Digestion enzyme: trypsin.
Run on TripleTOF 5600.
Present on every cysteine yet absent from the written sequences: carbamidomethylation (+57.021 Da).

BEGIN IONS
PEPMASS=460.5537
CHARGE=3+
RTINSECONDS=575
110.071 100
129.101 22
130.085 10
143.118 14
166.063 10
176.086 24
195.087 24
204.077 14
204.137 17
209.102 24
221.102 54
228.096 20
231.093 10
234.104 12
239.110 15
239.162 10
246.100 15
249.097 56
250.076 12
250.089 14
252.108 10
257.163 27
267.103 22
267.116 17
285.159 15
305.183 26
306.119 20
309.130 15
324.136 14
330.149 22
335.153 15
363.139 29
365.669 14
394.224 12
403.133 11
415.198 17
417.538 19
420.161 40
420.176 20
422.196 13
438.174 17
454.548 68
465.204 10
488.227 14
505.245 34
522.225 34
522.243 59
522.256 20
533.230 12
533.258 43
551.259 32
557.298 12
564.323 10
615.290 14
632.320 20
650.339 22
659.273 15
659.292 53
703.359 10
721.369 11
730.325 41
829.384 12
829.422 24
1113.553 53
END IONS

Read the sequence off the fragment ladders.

Precursor (3+) at m/z 460.5537: neutral mass 1378.639 Da.

Stepping through the y ions from the C-terminus, beginning from water plus a proton (19.018):
y2 204.137: +185.119 = a gap that may be G + K (this step gives no order)
y3 305.183: +101.046 = T
y4 465.204: +160.021 = C(+57.02)
y5 522.243: +57.039 = G
y6 659.292: +137.049 = H
y7 730.325: +71.033 = A
y8 829.384: +99.059 = V
MH+ exceeds the last y ion by 550.26, corresponding to an unread stretch

b-ion series, N-terminus onward, starting at 1.007 (a proton):
b ion 324.136: +323.129 = a gap that may be H + W (this step gives no order)
b ion 438.174: +114.038 = perhaps N, or G + G
b ion 551.259: +113.085 = L/I
b ion 721.369: +170.110 = a gap that may be A + V, or G + L/I (this step gives no order)

Result: (323.129 Da)(114.038 Da)LVAHGCT(185.119 Da), incomplete where a mass is shown. Any L could be I.

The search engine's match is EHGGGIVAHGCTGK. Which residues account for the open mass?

Gap 323.129 -> EHG (323.123)
Gap 114.038 -> GG (114.043)
Gap 185.119 -> GK (185.116)
Peptide mass: 1378.641 Da (calculated).

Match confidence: near certain
Explained peaks: [(204.137, "y2"), (305.183, "y3"), (465.204, "y4"), (522.243, "y5"), (659.292, "y6"), (330.149, "y6(2+)"), (730.325, "y7"), (365.669, "y7(2+)"), (829.384, "y8"), (415.198, "y8(2+)"), (1113.553, "y12"), (417.538, "y13(3+)"), (324.136, "b3"), (438.174, "b5"), (551.259, "b6"), (721.369, "b8"), (129.101, "y1-18"), (130.085, "y1-17"), (249.097, "b2-18"), (306.119, "b3-18"), (363.139, "b4-18"), (420.161, "b5-18"), (632.320, "b7-18"), (703.359, "b8-18"), (239.110, "a2"), (454.548, "p-18(3+)"), (195.087, "HG internal"), (209.102, "AH internal"), (252.108, "HGG internal"), (309.130, "HGGG internal"), (110.071, "immonium H")]